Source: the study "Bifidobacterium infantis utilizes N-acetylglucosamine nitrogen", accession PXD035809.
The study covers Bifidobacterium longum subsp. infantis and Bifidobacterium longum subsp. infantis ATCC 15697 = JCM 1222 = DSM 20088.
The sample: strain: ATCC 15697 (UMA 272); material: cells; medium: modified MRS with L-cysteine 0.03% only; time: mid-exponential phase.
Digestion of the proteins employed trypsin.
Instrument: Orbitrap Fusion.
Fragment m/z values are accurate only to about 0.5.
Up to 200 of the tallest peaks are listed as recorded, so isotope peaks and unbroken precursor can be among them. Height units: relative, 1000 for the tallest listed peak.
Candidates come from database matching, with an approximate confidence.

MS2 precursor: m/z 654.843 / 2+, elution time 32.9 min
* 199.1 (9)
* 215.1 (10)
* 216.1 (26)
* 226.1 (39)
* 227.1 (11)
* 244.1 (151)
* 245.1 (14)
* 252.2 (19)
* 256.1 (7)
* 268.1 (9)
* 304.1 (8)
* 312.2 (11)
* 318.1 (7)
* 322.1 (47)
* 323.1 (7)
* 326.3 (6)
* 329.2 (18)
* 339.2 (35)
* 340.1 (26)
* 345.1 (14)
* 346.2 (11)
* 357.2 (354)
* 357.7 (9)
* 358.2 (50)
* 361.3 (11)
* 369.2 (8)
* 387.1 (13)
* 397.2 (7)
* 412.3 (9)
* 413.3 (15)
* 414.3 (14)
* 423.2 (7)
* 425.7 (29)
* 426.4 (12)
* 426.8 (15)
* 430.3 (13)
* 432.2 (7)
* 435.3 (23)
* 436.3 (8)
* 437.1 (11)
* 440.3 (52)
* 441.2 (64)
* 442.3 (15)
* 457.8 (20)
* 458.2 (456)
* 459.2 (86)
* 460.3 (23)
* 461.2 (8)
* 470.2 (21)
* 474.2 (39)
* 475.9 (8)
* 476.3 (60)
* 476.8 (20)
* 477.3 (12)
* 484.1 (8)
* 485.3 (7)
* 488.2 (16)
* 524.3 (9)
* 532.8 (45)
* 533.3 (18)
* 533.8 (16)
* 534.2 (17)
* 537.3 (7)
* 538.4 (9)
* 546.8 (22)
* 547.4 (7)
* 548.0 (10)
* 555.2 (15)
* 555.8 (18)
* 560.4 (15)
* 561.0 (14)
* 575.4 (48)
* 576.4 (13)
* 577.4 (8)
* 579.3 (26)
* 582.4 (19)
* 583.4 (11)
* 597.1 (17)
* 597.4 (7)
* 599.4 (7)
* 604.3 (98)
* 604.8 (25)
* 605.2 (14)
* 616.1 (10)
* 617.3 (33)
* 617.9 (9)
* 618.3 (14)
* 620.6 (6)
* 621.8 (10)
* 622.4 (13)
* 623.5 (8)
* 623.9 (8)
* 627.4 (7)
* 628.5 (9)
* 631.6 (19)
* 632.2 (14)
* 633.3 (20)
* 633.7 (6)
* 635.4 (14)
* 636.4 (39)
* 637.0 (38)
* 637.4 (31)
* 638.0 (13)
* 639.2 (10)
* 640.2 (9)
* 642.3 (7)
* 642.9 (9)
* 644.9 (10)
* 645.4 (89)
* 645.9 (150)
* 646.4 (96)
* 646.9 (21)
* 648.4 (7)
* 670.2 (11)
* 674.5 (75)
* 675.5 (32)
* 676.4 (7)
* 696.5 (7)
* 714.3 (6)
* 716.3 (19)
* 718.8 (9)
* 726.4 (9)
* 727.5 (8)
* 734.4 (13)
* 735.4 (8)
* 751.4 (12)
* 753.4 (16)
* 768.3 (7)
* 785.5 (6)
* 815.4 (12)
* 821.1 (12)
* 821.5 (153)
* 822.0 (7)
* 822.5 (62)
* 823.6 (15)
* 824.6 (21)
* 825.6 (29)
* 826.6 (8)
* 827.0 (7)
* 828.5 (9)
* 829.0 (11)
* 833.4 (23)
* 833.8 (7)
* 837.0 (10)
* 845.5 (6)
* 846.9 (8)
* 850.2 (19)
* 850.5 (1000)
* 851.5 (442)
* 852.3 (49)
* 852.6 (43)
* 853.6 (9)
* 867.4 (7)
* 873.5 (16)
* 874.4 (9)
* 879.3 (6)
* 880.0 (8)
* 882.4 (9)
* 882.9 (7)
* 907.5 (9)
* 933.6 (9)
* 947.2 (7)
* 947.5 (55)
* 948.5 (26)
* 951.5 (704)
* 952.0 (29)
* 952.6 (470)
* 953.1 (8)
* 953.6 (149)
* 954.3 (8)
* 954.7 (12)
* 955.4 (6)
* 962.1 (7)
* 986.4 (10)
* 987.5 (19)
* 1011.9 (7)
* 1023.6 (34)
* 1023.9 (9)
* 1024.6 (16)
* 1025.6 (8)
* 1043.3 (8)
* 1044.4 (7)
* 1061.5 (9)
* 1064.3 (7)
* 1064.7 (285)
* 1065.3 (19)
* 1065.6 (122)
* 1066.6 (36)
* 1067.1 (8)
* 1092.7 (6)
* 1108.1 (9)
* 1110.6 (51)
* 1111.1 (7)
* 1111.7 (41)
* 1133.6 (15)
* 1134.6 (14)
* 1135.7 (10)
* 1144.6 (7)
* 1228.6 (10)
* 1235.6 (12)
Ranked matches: {"TPSAMFVVDITK": 0.90, "NEITPGNFIFR via the M+1 peak": 0.05}
Different peptides fit this precursor.
Modifications: none | Elemental formula: C59H97N13O18S | Intensity explained: 28% | Source protein: Small ribosomal subunit protein uS2 (rpsB, B7GQR8)
What each peak is, assuming the first: 339.2 (b4-H2O), 357.2 (b4), 458.2 (y4-H2O), 459.2 (y4-H2O M+1), 470.2 (b5-H2O), 476.3 (y4), 575.4 (y5), 576.4 (y5 M+1), 604.3 (y11²⁺), 617.3 (b6-H2O), 645.9 (precursor-H2O²⁺), 674.5 (y6), 675.5 (y6 M+1), 821.5 (y7), 833.4 (b8), 952.6 (y8), 1023.6 (y9), 1110.6 (y10)